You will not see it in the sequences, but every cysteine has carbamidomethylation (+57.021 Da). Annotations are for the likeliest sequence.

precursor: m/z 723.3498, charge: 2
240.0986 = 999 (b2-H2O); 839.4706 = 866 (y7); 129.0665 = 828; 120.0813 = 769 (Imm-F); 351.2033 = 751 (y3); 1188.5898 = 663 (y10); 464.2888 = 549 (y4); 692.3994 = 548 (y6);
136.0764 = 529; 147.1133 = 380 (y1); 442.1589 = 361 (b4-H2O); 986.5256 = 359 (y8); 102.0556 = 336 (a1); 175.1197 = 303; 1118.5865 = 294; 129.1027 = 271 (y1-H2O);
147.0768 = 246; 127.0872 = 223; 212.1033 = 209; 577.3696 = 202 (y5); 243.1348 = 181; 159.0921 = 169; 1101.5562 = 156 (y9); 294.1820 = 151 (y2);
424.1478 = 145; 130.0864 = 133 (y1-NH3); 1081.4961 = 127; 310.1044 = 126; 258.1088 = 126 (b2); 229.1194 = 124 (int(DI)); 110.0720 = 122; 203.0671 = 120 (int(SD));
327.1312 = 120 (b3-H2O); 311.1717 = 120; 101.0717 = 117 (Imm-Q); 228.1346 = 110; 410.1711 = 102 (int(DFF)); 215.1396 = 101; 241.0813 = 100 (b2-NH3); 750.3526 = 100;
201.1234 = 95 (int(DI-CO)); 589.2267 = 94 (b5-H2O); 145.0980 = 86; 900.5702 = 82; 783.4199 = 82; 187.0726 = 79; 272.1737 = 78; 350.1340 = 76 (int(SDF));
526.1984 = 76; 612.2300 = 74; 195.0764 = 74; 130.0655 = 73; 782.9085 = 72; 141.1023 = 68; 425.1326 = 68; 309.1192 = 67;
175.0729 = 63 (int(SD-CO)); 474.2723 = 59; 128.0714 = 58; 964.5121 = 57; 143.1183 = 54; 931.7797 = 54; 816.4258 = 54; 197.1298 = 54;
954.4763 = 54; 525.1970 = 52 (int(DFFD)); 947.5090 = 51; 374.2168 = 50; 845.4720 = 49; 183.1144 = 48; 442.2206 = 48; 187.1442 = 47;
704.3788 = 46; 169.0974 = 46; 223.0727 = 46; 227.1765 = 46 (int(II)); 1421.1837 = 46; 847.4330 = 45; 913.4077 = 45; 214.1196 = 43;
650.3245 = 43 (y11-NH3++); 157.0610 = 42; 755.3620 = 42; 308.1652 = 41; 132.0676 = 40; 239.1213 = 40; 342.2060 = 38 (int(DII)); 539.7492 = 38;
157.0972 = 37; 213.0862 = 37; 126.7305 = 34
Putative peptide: EQSDFFDIIGFK - 99%
Modifications: none
Precursor mass error: -1.7 ppm
Matched intensity: 58%
Bond coverage: 10 of 11
Residues the ladder does not order: E1-Q2

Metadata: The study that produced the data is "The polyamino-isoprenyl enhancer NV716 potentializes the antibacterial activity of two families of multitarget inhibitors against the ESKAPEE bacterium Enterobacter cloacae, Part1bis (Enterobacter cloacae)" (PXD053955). The sample analysed here came from Enterobacter cloacae. Sample details: strain: ATCC 23355; material: cell lysate; extract: streptavidin enrichment of click-labelled proteins. Digestion was done with trypsin. Instrument of acquisition: Q Exactive Plus. Where isotope peaks gave a fragment's charge, it was converted to its singly charged m/z.